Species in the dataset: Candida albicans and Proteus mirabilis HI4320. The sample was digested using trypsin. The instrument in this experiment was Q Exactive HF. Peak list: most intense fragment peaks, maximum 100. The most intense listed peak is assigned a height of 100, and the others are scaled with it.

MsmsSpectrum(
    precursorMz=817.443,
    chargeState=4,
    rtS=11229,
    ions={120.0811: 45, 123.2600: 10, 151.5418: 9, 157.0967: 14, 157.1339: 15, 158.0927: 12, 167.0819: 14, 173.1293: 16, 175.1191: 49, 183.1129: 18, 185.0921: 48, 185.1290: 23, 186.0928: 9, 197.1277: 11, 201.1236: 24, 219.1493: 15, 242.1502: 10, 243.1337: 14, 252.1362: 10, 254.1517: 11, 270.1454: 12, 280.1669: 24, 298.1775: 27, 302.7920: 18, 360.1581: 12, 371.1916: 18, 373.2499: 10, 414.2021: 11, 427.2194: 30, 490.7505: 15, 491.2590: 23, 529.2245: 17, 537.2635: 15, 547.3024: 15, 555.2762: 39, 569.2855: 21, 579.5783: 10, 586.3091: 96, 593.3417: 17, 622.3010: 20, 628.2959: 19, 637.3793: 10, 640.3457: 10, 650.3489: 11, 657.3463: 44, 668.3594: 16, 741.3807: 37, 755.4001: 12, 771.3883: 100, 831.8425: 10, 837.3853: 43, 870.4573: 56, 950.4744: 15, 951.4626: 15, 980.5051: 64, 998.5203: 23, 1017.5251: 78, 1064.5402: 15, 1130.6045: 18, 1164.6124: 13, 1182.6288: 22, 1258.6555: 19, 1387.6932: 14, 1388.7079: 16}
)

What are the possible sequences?
VPTNTDILGSIALSSLPSIEQIFVNAPAGWR
Chance of being right: 99%
Alternatives: none

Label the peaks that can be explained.
y1 at 175.12, y5 at 586.31, y6 at 657.35, y7 at 771.39, y8 at 870.46, y9 at 1017.53, y10 at 1130.60, y11 at 1258.66, y12 at 1387.69, b2 at 197.13, b3 at 298.18, b6 at 628.30, b7 at 741.38, b10 at 998.52, b12 at 1182.63, y1-NH3 at 158.09, y5-NH3 at 569.29, y8-NH3++ at 427.22, b3-H2O at 280.17, b10-H2O at 980.51, b12-H2O at 1164.61, int(PS-CO) at 157.10, int(IA-CO) at 157.13, int(PS-H2O) at 167.08, int(SI-CO) at 173.13, int(SI-H2O) at 183.11, int(PS) at 185.09, int(IA) at 185.13, int(SI) at 201.12, int(QI) at 242.15, int(IE) at 243.13, int(IEQ) at 371.19, int(PTNTD) at 529.22, int(PSIEQ) at 555.28, int(PSIEQI) at 668.36, imm(F) at 120.08, y12 M+1 at 1388.71

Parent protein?
Glutamate synthase [NADPH] large chain (gltB, B4EXM7, Proteus mirabilis), residues 119 to 149.

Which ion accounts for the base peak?
The signal at m/z 771.3883 is annotated y7: the last 7 residues (NAPAGWR), charge 1+.

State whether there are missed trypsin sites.
No, none.

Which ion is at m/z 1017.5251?
m/z 1017.5251 is assigned as y9, that is, the last 9 residues (FVNAPAGWR), charge 1+.